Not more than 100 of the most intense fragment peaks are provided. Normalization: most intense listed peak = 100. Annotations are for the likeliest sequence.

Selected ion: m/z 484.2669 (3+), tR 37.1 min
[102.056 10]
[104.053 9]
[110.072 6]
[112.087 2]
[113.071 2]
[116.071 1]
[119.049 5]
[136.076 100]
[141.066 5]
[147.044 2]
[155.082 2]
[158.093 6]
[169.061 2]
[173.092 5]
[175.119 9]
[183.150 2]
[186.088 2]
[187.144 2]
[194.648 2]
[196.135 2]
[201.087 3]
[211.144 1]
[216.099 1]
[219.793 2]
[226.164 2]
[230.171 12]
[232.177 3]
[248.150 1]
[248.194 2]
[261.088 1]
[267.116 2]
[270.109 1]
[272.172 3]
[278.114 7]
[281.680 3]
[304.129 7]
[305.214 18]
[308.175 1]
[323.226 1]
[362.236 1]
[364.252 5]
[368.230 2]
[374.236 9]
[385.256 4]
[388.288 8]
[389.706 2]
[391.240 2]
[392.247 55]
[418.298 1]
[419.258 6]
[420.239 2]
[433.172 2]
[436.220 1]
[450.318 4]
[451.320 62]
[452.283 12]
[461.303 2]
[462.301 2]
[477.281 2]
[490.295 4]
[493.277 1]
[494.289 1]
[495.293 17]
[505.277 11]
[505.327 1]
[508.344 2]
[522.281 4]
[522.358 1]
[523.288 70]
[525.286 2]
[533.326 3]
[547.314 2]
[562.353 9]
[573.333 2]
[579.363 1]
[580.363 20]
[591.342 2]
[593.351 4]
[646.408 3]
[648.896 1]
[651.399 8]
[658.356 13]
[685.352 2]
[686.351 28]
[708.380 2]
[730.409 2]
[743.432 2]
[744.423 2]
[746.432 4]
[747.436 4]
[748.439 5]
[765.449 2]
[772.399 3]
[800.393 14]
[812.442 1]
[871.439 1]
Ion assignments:
| m/z | ion |
|---|---|
| 451.32 | y1 |
| 226.16 | y1^2 |
| 580.36 | y2 |
| 651.40 | y3 |
| 765.45 | y4 |
| 392.25 | b1 |
| 523.29 | b2 |
| 686.35 | b3 |
| 800.39 | b4 |
| 871.44 | b5 |
| 562.35 | y2-H2O |
| 281.68 | y2-H2O^2 |
| 747.44 | y4-H2O |
| 505.28 | b2-H2O |
| 364.25 | a1 |
| 495.29 | a2 |
| 658.36 | a3 |
| 772.40 | a4 |
| 158.09 | int NA-CO |
| 173.09 | int AE-CO |
| 186.09 | int NA |
| 201.09 | int AE |
| 278.11 | int YN |
| 102.06 | immonium E |
| 104.05 | immonium M |
| 136.08 | immonium Y |
| 305.21 | cleaved tag |
Plausible peptides:
- [TMTpro]-SMYNAEK[TMTpro] (0.99)
Modifications: a TMTpro tag on the N-terminus and a TMTpro tag on K7; Formula: C51[13C]14H105N11[15N]4O19S; Precursor mass error: +0.4 ppm; Explained intensity: 71%; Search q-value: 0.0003; Observed mass: 1449.779 Da; Residues the ladder does not order: none

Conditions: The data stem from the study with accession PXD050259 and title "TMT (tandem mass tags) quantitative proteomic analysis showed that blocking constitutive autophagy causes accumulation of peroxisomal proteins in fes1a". Taxonomy: Arabidopsis thaliana. The enzyme used for digestion was trypsin. The spectra come from Q Exactive HF, and fragmentation was by HCD.